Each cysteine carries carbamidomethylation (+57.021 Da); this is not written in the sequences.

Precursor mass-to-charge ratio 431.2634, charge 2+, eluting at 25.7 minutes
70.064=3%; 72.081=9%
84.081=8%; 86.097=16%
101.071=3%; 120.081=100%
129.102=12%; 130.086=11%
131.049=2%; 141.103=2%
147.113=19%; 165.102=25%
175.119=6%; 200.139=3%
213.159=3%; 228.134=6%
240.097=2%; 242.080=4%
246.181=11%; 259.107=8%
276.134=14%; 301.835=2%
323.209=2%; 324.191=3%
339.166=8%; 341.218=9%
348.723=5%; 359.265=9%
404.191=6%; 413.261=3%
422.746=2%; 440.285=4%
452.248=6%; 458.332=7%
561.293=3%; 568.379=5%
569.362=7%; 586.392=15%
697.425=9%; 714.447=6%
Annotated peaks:
| m/z | ion |
|---|---|
| 147.113 | y1 |
| 246.181 | y2 |
| 359.265 | y3 |
| 458.332 | y4 |
| 586.392 | y5 |
| 714.447 | y6 |
| 276.134 | b2 |
| 404.191 | b3 |
| 129.102 | y1-H2O |
| 130.086 | y1-NH3 |
| 569.362 | y5-NH3 |
| 697.425 | y6-NH3 |
| 259.107 | b2-NH3 |
| 422.746 | prec-NH3²⁺ |
| 200.139 | int QV-CO |
| 213.159 | int VL |
| 228.134 | int QV |
| 341.218 | int QVL |
| 440.285 | int QVLV |
| 72.081 | Imm-V |
| 84.081 | Imm-K-NH3 |
| 86.097 | Imm-L/I |
| 101.071 | Imm-Q |
| 120.081 | Imm-F |
Peptide matches:
1) FQQVLVK (prob. 0.99)
Modified residues: none
Theoretical neutral mass: 860.5120 Da
Share of listed intensity explained: 79%
Bonds covered: 6 of 6
Protein: Clp R domain-containing protein (SMACR_08097, A0A8S8ZQW4)
Position in protein: 352-358
Organism: Sordaria macrospora

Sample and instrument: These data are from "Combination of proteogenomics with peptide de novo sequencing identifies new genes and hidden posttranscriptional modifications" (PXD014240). Species of origin: Sordaria macrospora. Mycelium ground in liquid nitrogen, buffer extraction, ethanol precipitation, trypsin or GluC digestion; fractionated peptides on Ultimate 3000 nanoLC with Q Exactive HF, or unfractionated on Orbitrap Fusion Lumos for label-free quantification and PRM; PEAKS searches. Recorded for this sample: strain: R19027 (wild type); genotype: wild type; genome: PRJNA391581; material: mycelium; time: 7 days; medium: BMM liquid medium; method: trypsin digestion, pH 8. Protein digestion was performed with trypsin.